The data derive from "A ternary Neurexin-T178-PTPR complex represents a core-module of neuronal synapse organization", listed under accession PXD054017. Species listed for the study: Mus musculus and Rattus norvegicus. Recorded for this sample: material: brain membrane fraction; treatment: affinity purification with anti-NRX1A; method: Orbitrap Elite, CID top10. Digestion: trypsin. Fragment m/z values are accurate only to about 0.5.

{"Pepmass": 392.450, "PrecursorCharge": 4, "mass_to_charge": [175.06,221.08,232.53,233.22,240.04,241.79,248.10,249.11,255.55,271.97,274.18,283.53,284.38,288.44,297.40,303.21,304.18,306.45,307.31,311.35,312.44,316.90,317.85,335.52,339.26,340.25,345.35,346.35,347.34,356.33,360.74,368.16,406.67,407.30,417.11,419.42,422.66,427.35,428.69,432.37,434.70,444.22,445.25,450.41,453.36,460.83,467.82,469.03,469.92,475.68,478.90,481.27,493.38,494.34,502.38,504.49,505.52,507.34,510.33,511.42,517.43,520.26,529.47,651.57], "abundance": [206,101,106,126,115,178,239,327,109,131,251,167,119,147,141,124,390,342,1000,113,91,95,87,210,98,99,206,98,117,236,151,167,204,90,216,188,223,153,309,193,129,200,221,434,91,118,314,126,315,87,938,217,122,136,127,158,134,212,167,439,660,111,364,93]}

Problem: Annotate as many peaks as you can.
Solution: y1 +R 175.06 | y2 +V 274.18 | y8^2+ 450.41 | y9^2+ +G 478.90 | y12^2+ +PFT 651.57 | b5^2+ 306.45 | b8^2+ +GST 428.69 | y4 or b4 510.33 | y10^2+ or b10^2+ 529.47

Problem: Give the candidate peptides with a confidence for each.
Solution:
* QHPFTGSTSNHVVR [99%]

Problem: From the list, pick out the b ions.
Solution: b5 and b8.

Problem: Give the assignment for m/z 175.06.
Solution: mz=175.06; ion=y1; description=the last residue (R), charge 1+